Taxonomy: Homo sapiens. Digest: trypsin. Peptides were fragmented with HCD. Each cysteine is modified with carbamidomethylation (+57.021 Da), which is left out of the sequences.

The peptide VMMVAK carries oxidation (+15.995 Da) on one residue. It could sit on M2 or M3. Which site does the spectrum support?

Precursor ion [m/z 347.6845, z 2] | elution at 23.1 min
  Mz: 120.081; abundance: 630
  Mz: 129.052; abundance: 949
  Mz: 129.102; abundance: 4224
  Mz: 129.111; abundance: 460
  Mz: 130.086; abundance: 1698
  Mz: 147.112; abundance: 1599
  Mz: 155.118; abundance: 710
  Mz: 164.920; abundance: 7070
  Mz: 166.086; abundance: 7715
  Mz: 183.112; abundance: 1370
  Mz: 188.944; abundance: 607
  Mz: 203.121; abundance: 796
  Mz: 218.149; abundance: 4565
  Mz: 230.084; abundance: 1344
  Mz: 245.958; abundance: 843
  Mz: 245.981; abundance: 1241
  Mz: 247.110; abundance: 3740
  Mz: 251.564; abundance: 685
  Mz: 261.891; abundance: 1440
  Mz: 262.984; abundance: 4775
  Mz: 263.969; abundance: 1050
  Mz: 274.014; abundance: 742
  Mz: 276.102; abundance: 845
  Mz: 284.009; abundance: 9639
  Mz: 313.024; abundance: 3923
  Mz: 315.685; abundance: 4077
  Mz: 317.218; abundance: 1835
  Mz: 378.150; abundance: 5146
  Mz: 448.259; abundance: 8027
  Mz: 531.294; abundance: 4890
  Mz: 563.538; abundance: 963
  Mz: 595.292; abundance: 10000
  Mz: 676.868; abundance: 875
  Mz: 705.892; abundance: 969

M2 bears the modification, and the peptide is VM[Oxidation]MVAK. The fragment evidence, b2+ at 247.110 and y4+ at 448.259, agrees with M2 but not with M3.

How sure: 99%
Peak identities: 147.112 = y1+, 218.149 = y2+, 317.218 = y3+, 448.259 = y4+, 595.292 = y5+, 247.110 = b2+, 378.150 = b3+, 129.102 = y1-H2O+, 130.086 = y1-NH3+, 531.294 = y5-CH4SO+, 183.112 = b2-CH4SO+, 315.685 = prec-CH4SO++